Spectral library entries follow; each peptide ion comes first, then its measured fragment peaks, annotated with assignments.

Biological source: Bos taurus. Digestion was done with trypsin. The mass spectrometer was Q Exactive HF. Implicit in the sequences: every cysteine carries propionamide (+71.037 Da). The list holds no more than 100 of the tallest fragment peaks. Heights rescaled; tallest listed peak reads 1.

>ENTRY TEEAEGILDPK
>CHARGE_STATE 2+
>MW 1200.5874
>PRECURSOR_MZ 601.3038
#m/z (Th)	height	Ion
84.04	0.25	Imm-E-H2O
84.08	0.46	Imm-K-NH3
86.10	0.97	Imm-L/I
98.67	0.12
102.06	0.19	Imm-E
110.03	0.13
110.07	0.21
116.63	0.11
120.08	0.15
129.10	0.45	y_1-H2O
130.09	0.16	y_1-NH3
136.08	0.41
142.27	0.11
147.11	0.21	y_1
155.08	0.12
163.43	0.11
168.06	0.11
171.11	0.21
173.13	0.17
175.12	0.16
185.09	0.15
185.16	0.14
199.11	0.22
199.14	0.11
201.09	0.17
203.10	0.84	a_2
226.15	0.17	y_2-H2O
231.10	0.72	b_2
235.11	0.15
240.13	0.12
241.59	0.13
244.17	1.00	y_2
258.14	0.17
258.30	0.11
286.14	0.12
359.19	0.20	y_3
385.25	0.41
422.71	0.12
470.22	0.14
472.27	0.15	y_4
484.21	0.17
501.28	0.14
567.61	0.18
573.30	0.20
583.31	0.35
642.38	0.18	y_6
658.31	0.17
701.09	0.13
842.47	0.20	y_8
971.51	0.23	y_9
1000.53	0.14
1027.49	0.18
Assignment confidence: firm, 99%

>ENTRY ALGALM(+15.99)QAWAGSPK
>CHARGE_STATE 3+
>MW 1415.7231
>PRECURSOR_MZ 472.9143
#m/z (Th)	height	Ion
99.74	0.04
101.07	0.15	Imm-Q
110.07	0.10
120.08	0.14
129.07	0.04	int(GA)
129.10	0.25	y_1-H2O
130.07	0.07
130.09	0.07	y_1-NH3
136.08	0.13
143.12	0.04
147.11	0.24	y_1
157.13	1.00	a_2
159.08	0.07
159.09	0.32	Imm-W
165.07	0.05
171.43	0.04
173.13	0.05
175.12	0.09
180.10	0.09
185.13	0.26	b_2
185.16	0.06
187.09	0.06
197.13	0.06
201.12	0.11
211.15	0.05
226.15	0.10	y_2-H2O
228.13	0.40
235.11	0.06
242.15	0.24	b_3
244.16	0.48	y_2
246.18	0.21
261.13	0.10	int(LM(+15.99))
272.18	0.05
276.10	0.12	int(M(+15.99)Q)
287.16	0.08
303.57	0.15
313.19	0.09	b_4
314.66	0.07	y_6-NH3 2+
327.20	0.08
331.20	0.09	y_3
333.66	0.04
343.20	0.05
347.14	0.05
360.23	0.04
370.21	0.10	y_4-H2O
371.20	0.05
388.22	0.17	y_4
389.18	0.09	int(LM(+15.99)Q)
389.23	0.06
400.23	0.06
426.27	0.09	b_5
428.25	0.07
438.73	0.05
456.29	0.05
459.26	0.37	y_5
496.24	0.06	y_9 2+
507.26	0.04
512.27	0.06
515.77	0.09
573.30	0.07	b_6
581.76	0.04
590.33	0.05
627.31	0.05
645.34	0.54	y_6
701.37	0.09	b_7
716.37	0.16	y_7
827.41	0.06	y_8-NH3
844.43	0.12	y_8
928.49	0.05
964.12	0.05
991.47	0.06	y_9
Assignment confidence: firm, 99%